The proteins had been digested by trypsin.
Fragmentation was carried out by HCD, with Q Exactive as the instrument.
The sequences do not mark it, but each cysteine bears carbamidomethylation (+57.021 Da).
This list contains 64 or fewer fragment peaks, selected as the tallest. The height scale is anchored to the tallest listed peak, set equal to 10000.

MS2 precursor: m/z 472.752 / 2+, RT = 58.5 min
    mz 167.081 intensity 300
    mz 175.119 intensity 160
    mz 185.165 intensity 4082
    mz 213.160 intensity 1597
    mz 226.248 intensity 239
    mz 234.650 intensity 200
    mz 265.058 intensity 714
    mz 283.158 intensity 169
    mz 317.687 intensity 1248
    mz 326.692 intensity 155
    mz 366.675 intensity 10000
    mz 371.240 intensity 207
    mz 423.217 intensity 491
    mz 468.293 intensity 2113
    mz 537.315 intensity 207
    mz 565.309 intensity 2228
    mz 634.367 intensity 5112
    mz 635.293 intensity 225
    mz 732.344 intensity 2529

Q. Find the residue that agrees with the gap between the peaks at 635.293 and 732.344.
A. A residue mass of 97.053, that of proline (P), matches the observed gap of 97.051.

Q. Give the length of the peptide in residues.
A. It has 8 residues.

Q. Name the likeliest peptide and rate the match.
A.
1. VLPS[+79.9663]PPVR | confident, 99%

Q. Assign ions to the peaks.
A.
y6++	366.675
y6-H3PO4	634.367
a2	185.165
y6	732.344
y4	468.293
b2	213.160
y6-H3PO4++	317.687
PS[+79.9663] internal	265.058
y7++	423.217
y5	635.293
y5-H3PO4	537.315
y3	371.240
y4++	234.650
y1	175.119

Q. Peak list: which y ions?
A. y1, y3, y4, y5, y6 and y7.

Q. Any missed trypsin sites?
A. Missed cleavages: none.

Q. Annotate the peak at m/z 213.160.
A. Assignment for m/z 213.160: b2, i.e. the first 2 residues (VL), charge 1+.